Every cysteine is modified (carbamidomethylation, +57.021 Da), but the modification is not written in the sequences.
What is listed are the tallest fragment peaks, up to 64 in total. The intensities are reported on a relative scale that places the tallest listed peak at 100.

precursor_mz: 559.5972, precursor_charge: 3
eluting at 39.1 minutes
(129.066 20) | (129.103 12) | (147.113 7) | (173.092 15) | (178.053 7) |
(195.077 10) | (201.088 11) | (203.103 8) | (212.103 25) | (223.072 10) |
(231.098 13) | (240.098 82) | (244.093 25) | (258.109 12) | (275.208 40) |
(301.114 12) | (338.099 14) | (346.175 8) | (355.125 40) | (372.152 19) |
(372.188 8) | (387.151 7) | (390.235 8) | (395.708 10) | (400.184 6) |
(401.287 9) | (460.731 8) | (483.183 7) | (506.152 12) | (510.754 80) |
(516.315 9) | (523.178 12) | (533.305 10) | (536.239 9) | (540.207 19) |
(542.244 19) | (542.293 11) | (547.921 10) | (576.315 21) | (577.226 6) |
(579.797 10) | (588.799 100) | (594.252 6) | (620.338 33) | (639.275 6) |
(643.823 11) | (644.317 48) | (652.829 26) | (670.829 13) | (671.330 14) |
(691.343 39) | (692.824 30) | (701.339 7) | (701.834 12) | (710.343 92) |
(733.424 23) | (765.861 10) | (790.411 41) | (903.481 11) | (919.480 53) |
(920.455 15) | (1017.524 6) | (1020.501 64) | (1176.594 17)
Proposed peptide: EQDQGVTEVDWDKK, 99%
Modified residues: none | Formula: C71H109N19O28 | Mass error: +0.5 ppm | Matched intensity: 67% | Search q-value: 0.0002 | Measured neutral mass: 1675.770 Da | Order taken from the database: E1-Q2, G5-V6, T7-E8
Annotated peaks: 147.113 is y1 | 275.208 is y2 | 390.235 is y3 | 576.315 is y4 | 691.343 is y5 | 346.175 is y5²⁺ | 790.411 is y6 | 395.708 is y6²⁺ | 1020.501 is y8 | 510.754 is y8²⁺ | 1176.594 is y10 | 588.799 is y10²⁺ | 652.829 is y11²⁺ | 710.343 is y12²⁺ | 258.109 is b2 | 129.103 is y1-H2O | 579.797 is y10-H2O²⁺ | 643.823 is y11-H2O²⁺ | 644.317 is y11-NH3²⁺ | 701.339 is y12-H2O²⁺ | 701.834 is y12-NH3²⁺ | 765.861 is y13-NH3²⁺ | 240.098 is b2-H2O | 355.125 is b3-H2O | 483.183 is b4-H2O | 540.207 is b5-H2O | 639.275 is b6-H2O | 203.103 is internal TE-CO | 231.098 is internal TE | 244.093 is internal QD | 301.114 is internal DQG | 372.152 is internal QDQ | 400.184 is internal DQGV

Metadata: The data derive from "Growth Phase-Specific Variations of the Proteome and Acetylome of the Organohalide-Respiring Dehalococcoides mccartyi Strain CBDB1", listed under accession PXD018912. The material is from Dehalococcoides mccartyi CBDB1. The study examines how the proteome and the lysine acetylome of the organohalide-respiring bacterium Dehalococcoides mccartyi strain CBDB1 change across growth phases when it grows on 1,2,3-trichlorobenzene. Triplicate cultures were harvested in exponential and stationary phase. A second experiment also covered the inoculum and a control culture without electron acceptor, alongside transcript quantification of reductive dehalogenase genes. The sample: strain: CBDB1; material: cells; medium: carbonate-buffered synthetic medium with acetate, hydrogen and 1,2,3-trichlorobenzene. Proteins were subjected to digestion with trypsin.